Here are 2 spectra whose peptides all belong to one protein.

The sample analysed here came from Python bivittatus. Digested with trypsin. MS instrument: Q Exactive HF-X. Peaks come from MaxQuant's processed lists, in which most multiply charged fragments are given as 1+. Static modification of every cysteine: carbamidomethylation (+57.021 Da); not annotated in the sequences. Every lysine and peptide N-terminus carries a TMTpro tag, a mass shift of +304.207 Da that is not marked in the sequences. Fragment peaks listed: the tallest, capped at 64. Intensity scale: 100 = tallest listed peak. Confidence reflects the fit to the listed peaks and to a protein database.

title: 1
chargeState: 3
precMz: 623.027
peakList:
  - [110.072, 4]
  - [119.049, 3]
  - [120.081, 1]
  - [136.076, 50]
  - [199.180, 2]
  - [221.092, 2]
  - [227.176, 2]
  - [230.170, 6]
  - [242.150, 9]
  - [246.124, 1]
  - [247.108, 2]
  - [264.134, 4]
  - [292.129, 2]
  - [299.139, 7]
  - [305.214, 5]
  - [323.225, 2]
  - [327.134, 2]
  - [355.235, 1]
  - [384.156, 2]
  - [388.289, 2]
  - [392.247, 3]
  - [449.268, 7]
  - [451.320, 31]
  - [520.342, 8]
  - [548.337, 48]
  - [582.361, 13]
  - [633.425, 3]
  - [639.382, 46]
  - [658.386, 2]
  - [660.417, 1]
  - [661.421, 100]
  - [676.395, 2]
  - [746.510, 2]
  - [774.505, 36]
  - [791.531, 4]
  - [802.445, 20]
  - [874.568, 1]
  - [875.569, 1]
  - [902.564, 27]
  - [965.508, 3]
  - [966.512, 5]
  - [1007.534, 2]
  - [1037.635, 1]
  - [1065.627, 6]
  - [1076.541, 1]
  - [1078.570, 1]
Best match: SGVLLQYYGMK
Reliability: 0.99
Also possible: none
Peak annotations:
ion	m/z
y1+	451.32
y2+	582.36
y3+	639.38
y4+	802.45
y5+	965.51
b1+	392.25
b2+	449.27
b3+	548.34
b4+	661.42
b5+	774.51
b6+	902.56
b7+	1065.63
y6-NH3+	1076.54
a3+	520.34
a4+	633.43
a5+	746.51
a6+	874.57
a7+	1037.64
int LL-CO	199.18
int YG	221.09
int LL	227.18
int LQ	242.15
int QY-CO	264.13
int QY	292.13
int YY-CO	299.14
int YY	327.13
int LLQ	355.24
int YYG	384.16
imm Y	136.08
cleaved tag	305.21
a6+ M+1	875.57

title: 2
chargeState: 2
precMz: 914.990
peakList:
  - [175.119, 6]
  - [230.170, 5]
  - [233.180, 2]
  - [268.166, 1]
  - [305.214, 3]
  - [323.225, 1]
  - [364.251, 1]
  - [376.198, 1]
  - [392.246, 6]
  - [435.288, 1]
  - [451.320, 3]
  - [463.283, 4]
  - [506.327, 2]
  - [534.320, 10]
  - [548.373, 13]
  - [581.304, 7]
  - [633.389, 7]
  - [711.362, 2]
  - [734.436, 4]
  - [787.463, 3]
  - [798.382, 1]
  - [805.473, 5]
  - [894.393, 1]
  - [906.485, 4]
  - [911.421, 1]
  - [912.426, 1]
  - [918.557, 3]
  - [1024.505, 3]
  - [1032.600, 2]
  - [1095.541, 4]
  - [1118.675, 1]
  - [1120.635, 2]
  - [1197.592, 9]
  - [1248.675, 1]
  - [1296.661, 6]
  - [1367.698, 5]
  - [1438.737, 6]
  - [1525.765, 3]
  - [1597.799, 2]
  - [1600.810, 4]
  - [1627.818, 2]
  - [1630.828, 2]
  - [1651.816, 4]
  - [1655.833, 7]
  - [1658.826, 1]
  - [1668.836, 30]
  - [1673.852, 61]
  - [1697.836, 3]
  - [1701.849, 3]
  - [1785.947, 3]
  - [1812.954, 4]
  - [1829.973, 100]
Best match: SAAVTALNSESTFAR
Reliability: 0.99
Also possible: none
Peak annotations:
ion	m/z
y1+	175.12
y5+	581.30
y8+	911.42
y9+	1024.51
y10+	1095.54
b1+	392.25
b2+	463.28
b3+	534.32
b4+	633.39
b5+	734.44
b6+	805.47
b7+	918.56
b8+	1032.60
b10+	1248.68
y3-NH3+	376.20
y8-NH3+	894.39
b6-H2O+	787.46
a1+	364.25
a2+	435.29
a3+	506.33
parent-NH3++	906.49
cleaved tag	305.21

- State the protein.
  Citrate synthase (CS, A0A9F2Q3X3).

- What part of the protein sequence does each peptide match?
  SAAVTALNSESTFAR (172-186), SGVLLQYYGMK (408-418).

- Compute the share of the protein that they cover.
  The protein has 469 residues and they cover 26 of them (6%).